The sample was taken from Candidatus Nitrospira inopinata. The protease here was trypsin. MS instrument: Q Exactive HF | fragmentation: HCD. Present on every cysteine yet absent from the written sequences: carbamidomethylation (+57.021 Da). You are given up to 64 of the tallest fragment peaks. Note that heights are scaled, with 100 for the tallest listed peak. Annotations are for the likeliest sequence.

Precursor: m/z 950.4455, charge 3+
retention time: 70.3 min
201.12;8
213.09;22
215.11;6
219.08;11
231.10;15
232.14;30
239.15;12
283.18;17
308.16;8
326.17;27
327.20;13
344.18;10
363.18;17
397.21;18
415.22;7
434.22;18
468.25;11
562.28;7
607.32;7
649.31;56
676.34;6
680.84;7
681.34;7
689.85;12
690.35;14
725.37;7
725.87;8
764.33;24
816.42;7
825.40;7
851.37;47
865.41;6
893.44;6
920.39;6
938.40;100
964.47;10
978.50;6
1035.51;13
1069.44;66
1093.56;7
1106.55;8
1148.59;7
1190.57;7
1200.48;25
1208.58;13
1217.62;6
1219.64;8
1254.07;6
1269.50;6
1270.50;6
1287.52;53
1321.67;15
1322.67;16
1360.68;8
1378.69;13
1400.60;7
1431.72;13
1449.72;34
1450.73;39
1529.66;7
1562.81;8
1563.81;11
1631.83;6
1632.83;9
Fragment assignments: 201.12: IS internal, 213.09: b2-H2O, 215.11: y2-NH3, 219.08: SM internal, 231.10: b2, 232.14: y2, 326.17: b3-H2O, 344.18: b3, 363.18: y3, 397.21: b4-H2O, 415.22: b4, 434.22: y4, 468.25: b5-H2O, 562.28: y5, 649.31: y6, 680.84: b13-H2O²⁺, 681.34: b13-H2O²⁺ isotope, 689.85: b13²⁺, 690.35: b13²⁺ isotope, 725.37: b14²⁺, 725.87: b14²⁺ isotope, 764.33: y7, 816.42: b16-H2O²⁺, 825.40: b8-H2O, 851.37: y8, 920.39: y9-H2O, 938.40: y9, 1069.44: y10, 1093.56: b10, 1190.57: b11-H2O, 1200.48: y11, 1208.58: b11, 1269.50: y12-H2O, 1270.50: y12-NH3, 1287.52: y12, 1321.67: b12, 1322.67: b12 isotope, 1360.68: b13-H2O, 1378.69: b13, 1400.60: y13, 1431.72: b14-H2O, 1449.72: b14, 1450.73: b14 isotope, 1562.81: b15, 1563.81: b15 isotope, 1631.83: b16-H2O, 1632.83: b16-H2O isotope
ID: ETIAAEDILHDLGAISMMSSDSQAMGR - secure
Formula: C116H193N33O44S3
Monoisotopic mass: 2848.3041 Da
Intensity explained: 86%
Bond coverage: 19 of 26
Organism: Candidatus Nitrospira
Residues the ladder does not order: E1-T2, A5-H10, G26-R27